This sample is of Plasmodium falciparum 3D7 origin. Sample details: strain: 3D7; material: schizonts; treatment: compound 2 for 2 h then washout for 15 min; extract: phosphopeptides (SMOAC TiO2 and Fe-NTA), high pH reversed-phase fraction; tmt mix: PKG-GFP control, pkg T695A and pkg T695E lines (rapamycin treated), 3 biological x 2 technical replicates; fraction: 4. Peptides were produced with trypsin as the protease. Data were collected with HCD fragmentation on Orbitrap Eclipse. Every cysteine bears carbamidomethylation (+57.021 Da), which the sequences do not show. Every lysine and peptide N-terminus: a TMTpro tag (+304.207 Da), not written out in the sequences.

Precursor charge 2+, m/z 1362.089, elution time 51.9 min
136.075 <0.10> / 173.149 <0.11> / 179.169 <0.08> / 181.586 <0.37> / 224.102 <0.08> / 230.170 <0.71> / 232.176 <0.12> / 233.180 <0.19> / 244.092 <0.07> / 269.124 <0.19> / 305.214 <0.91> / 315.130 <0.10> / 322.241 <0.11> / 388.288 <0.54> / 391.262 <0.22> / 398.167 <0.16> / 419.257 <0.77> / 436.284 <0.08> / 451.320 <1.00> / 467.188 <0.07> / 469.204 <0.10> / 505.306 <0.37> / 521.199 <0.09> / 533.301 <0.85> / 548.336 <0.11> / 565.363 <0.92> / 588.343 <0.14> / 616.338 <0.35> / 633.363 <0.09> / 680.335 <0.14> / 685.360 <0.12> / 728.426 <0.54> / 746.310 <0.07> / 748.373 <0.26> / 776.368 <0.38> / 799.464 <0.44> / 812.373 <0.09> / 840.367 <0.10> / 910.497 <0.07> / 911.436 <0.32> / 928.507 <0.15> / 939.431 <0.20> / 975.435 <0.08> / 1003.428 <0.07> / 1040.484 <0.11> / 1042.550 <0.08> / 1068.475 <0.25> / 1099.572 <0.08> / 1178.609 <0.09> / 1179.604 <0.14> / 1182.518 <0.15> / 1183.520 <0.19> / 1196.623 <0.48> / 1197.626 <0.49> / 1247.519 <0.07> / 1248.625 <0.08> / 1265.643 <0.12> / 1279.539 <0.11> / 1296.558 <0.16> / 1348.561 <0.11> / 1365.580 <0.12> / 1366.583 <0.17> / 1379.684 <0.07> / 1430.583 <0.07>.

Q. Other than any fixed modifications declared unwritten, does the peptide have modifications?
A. Yes. What should be reported: oxidation on M3 and phosphorylation on S9.

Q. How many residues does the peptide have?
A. Its length is 17 residues.

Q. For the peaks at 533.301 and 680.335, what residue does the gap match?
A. A difference of 147.034 is observed; it matches methionine (M) with oxidation, residue mass 147.035.

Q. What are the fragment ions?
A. 136.08 imm Y, 244.09 int EN, 269.12 int PGN, 305.21 whole tag, 315.13 int NEA, 391.26 a1, 398.17 int PGNE, 419.26 b1, 451.32 y1, 469.20 int PGNEA, 505.31 a2, 521.20 int YENN, 533.30 b2, 548.34 y2-NH3, 565.36 y2, 616.34 b3-CH4SO, 680.34 b3, 728.43 y3, 776.37 b4-CH4SO, 799.46 y4, 812.37 a4, 840.37 b4, 910.50 y5-H2O, 928.51 y5, 939.43 b5-CH4SO, 975.44 a5, 1003.43 b5, 1042.55 y6, 1068.48 b6-CH4SO, 1099.57 y7, 1178.61 y8-H2O, 1179.60 y8-NH3, 1182.52 b7-CH4SO, 1183.52 b7-CH4SO M+1, 1196.62 y8, 1197.63 y8 M+1, 1265.64 y9-H3PO4, 1296.56 b8-CH4SO, 1379.68 y10-H3PO4

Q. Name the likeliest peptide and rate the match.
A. NNM[+15.9949]CYENNS[+79.9663]PGNEAYNK
Probability correct: 99%

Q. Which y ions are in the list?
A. y1, y2, y3, y4, y5, y6, y7 and y8.

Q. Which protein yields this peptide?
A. Replication protein A1, large subunit (PF3D7_0409600, Q9U0J0), residues 385 to 401.